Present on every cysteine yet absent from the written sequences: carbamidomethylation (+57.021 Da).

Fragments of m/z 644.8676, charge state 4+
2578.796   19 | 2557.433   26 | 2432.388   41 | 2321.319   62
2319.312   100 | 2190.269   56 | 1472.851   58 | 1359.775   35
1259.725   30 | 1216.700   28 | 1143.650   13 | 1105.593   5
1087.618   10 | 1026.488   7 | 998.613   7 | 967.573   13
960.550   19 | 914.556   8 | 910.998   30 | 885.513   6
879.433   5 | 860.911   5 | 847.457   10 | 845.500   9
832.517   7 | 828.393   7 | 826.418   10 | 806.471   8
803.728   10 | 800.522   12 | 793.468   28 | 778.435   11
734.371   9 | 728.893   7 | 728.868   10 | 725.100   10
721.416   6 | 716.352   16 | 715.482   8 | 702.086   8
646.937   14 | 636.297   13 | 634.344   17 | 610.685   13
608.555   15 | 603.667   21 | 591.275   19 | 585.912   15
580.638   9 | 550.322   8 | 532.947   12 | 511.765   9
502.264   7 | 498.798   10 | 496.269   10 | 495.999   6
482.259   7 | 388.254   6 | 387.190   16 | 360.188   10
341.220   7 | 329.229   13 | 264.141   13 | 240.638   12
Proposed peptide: GSIESLRTFLLTYVLQRPNLQK
Estimated confidence: 90%
Modifications: none
Molecular formula: C117H194N32O33
Theoretical neutral mass: 2575.4486 Da
Mass error: -2.8 ppm
Matched intensity: 37%
Source protein: Exportin-4 (Xpo4, Q9ESJ0)
Measured neutral mass: 2575.441 Da
Residues whose order the peaks leave open: G1-S2, S5-F9, T12-V14, L15-N19, L20-K22
Fragment annotation:
2578.796   19 unassigned | 2557.433   26 unassigned | 2432.388   41 y20 | 2321.319   62 unassigned
2319.312   100 y19 | 2190.269   56 y18 | 1472.851   58 y12 | 1359.775   35 y11
1259.725   30 unassigned | 1216.700   28 y20^2 | 1143.650   13 unassigned | 1105.593   5 unassigned
1087.618   10 unassigned | 1026.488   7 unassigned | 998.613   7 unassigned | 967.573   13 unassigned
960.550   19 unassigned | 914.556   8 unassigned | 910.998   30 unassigned | 885.513   6 unassigned
879.433   5 unassigned | 860.911   5 unassigned | 847.457   10 unassigned | 845.500   9 unassigned
832.517   7 unassigned | 828.393   7 unassigned | 826.418   10 unassigned | 806.471   8 unassigned
803.728   10 unassigned | 800.522   12 unassigned | 793.468   28 y13^2 | 778.435   11 unassigned
734.371   9 unassigned | 728.893   7 unassigned | 728.868   10 unassigned | 725.100   10 unassigned
721.416   6 unassigned | 716.352   16 unassigned | 715.482   8 unassigned | 702.086   8 unassigned
646.937   14 unassigned | 636.297   13 unassigned | 634.344   17 unassigned | 610.685   13 unassigned
608.555   15 unassigned | 603.667   21 unassigned | 591.275   19 unassigned | 585.912   15 unassigned
580.638   9 unassigned | 550.322   8 unassigned | 532.947   12 unassigned | 511.765   9 unassigned
502.264   7 unassigned | 498.798   10 y8^2 | 496.269   10 b9^2 | 495.999   6 unassigned
482.259   7 unassigned | 388.254   6 y3 | 387.190   16 b4 | 360.188   10 unassigned
341.220   7 unassigned | 329.229   13 unassigned | 264.141   13 unassigned | 240.638   12 unassigned

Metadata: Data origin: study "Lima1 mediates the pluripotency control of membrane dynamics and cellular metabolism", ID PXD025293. Sample organism: Mus musculus. Proteolysis was carried out with trypsin. Run on timsTOF Pro. These are deconvoluted peaks, so an ion of higher charge, the precursor included, can appear at its 1+ m/z.